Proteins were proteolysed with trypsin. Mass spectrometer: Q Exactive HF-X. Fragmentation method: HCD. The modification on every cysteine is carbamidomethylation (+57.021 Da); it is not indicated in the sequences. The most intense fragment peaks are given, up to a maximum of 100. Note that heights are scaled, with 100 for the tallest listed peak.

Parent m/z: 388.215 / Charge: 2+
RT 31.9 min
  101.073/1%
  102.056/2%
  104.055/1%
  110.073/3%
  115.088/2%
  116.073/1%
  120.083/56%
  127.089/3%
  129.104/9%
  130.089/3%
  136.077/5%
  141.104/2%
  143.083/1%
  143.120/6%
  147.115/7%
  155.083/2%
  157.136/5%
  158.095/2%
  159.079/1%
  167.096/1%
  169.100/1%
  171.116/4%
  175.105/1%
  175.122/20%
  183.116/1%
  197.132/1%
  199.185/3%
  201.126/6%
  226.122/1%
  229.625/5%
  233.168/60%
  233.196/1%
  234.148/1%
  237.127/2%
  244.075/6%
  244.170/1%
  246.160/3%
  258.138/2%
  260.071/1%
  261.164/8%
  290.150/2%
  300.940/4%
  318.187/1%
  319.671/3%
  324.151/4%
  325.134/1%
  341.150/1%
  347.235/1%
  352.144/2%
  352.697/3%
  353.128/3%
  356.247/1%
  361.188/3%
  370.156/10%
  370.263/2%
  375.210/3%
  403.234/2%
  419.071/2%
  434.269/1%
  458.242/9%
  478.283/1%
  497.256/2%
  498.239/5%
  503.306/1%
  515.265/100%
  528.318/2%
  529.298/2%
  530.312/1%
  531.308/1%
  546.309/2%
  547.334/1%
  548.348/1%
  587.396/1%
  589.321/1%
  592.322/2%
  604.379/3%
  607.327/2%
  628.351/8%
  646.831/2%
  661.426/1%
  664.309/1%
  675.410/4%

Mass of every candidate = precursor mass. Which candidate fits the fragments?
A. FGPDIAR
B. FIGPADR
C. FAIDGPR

B; FIGPADR. b and y ions matched to peaks: 3 for A, 9 for B and 2 for C.

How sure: 99%
Interpreted peaks:
120.08	imm(F)
127.09	internal GP-CO
141.10	internal PA-CO
143.12	internal IG-CO
155.08	internal GP
158.10	y1-NH3+
169.10	internal PA
171.12	internal IG
175.12	y1+
226.12	internal GPA
229.63	y4++
233.17	a2+
258.14	y5++
261.16	b2+
290.15	y2+
318.19	b3+
341.15	internal GPAD
361.19	y3+
458.24	y4+
497.26	y5-H2O+
498.24	y5-NH3+
515.27	y5+
628.35	y6+